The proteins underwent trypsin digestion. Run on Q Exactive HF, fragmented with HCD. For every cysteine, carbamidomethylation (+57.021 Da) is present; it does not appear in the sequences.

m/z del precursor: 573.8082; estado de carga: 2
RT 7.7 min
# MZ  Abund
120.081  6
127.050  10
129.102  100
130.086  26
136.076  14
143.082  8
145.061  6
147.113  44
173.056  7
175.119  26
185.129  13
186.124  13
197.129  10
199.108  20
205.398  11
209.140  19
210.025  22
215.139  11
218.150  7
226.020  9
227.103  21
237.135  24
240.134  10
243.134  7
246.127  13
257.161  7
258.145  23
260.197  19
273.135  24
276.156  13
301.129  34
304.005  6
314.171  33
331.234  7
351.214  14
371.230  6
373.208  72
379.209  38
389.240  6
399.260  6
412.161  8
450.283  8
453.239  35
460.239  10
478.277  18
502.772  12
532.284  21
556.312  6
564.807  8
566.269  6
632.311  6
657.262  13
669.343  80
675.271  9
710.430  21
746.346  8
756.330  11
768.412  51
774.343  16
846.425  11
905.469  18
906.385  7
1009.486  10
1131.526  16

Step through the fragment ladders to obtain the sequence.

The precursor sits at m/z 573.8082 with charge 2+, so the neutral mass is 1145.602 Da.

y ions read from the C-terminal end; the starting point is water plus a proton (19.018):
y1 175.119: +156.101 = R
y(n) 532.284: +357.165 = residues not identified by this step
y(n) 669.343: +137.059 = H
y(n) 768.412: +99.069 = V
y(n) 905.469: +137.057 = H
What remains between the final y ion and the whole peptide (MH+)? 241.14 = tentatively L/I + Q, order unknown

From the N-terminus, the b series, with one proton (1.007) as its origin:
b2 143.082: +142.075 = maybe A + A
b4 379.209: +236.127 = tentatively H + V, order unknown
b5 478.277: +99.068 = V

Given the precursor mass, the b ion at 143.082 and the y ion at 905.469 break bonds that are 99.07 apart: V

So far the sequence reads {142.075}VHVH{357.165}R, with masses in place of the unread parts.

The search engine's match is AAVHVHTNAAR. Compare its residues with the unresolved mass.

142.075 = AA (calculated 142.074)
357.165 = TNAA (calculated 357.165)
The whole peptide comes to 1145.605 Da, against 1145.602 measured.

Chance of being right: 0.99
Peak annotations: 143.082 is b2+; 175.119 is y1+; 351.214 is a4+; 379.209 is b4+; 450.283 is a5+; 453.239 is y8++; 478.277 is b5+; 502.772 is y9++; 532.284 is y5+; 564.807 is prec-H2O++; 669.343 is y6+; 768.412 is y7+; 905.469 is y8+